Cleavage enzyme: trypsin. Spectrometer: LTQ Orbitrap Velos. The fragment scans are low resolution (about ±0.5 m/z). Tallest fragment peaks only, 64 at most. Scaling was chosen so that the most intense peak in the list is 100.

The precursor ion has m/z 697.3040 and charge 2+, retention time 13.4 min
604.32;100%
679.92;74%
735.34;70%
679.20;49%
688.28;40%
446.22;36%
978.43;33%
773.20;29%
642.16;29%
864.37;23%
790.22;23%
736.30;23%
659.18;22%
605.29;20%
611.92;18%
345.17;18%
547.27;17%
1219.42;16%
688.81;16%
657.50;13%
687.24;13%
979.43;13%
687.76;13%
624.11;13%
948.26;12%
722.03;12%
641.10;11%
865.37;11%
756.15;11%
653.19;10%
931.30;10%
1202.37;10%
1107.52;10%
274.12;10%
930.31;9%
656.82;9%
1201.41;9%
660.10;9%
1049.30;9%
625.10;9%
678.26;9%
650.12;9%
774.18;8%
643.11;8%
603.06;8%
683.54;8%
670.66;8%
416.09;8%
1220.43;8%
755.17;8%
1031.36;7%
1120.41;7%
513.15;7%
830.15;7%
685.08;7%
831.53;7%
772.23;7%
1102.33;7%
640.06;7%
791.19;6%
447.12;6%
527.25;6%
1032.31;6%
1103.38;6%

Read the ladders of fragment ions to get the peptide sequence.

At charge 2+, a precursor m/z of 697.3040 gives a neutral mass of 1392.593 Da.

Reading from the C-terminal end, the y series starts at water plus a proton (19.018):
y2 274.12: +255.10 = tentatively R + V, order unknown
y3 345.17: +71.05 = A
y4 446.22: +101.05 = T
y5 547.27: +101.05 = T
y6 604.32: +57.05 = G
y7 735.34: +131.02 = M
y8 864.37: +129.03 = E
y9 978.43: +114.06 = N
y10 1107.52: +129.09 = E
How far from the last y ion to MH+? 286.08 = a gap (residues unknown)

With a proton (1.007) as the starting point, the b ladder from the N-terminus reads:
b(n) 416.09: +415.08 = a gap (residues unknown)
b(n) 659.18: +243.09 = tentatively D + K/Q, or E + N, or G + W, or R + S, order unknown
b(n) 790.22: +131.04 = M
b(n) 948.26: +158.04 = tentatively A + S, or G + T, order unknown
b(n) 1049.30: +101.04 = T
b(n) 1120.41: +71.11 = A
b(n) 1219.42: +99.01 = V
Last b ion to whole peptide (MH+, less water): 156.17 = R

Together the steps give [gap 286.08]ENEMGTTAVR, with each open stretch written as its mass.

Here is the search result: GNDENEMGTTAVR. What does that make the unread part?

286.08 = GND (calculated 286.091)
Peptide mass: 1392.594 Da (calculated).

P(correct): 0.99
Fragment matches:
- y6, 604.32
- y7, 735.34
- precursor-H2O++, 688.28
- y4, 446.22
- y9, 978.43
- b7-NH3, 773.20
- b6-NH3, 642.16
- y8, 864.37
- b7, 790.22
- y7 iso1, 736.30
- b6, 659.18
- y6 iso1, 605.29
- y11++, 611.92
- y3, 345.17
- y5, 547.27
- b12, 1219.42
- y9 iso1, 979.43
- b9, 948.26
- b6-H2O, 641.10
- y8 iso1, 865.37
- b9-NH3, 931.30
- b12-NH3, 1202.37
- y10, 1107.52
- y2, 274.12
- b9-H2O, 930.31
- b12-H2O, 1201.41
- b6 iso1, 660.10
- b10, 1049.30
- b7-NH3 iso1, 774.18
- b6-NH3 iso1, 643.11
- b4, 416.09
- b12 iso1, 1220.43
- b10-H2O, 1031.36
- b11, 1120.41
- b5-NH3, 513.15
- b8-NH3, 830.15
- b7-H2O, 772.23
- b11-H2O, 1102.33
- b7 iso1, 791.19
- y4 iso1, 447.12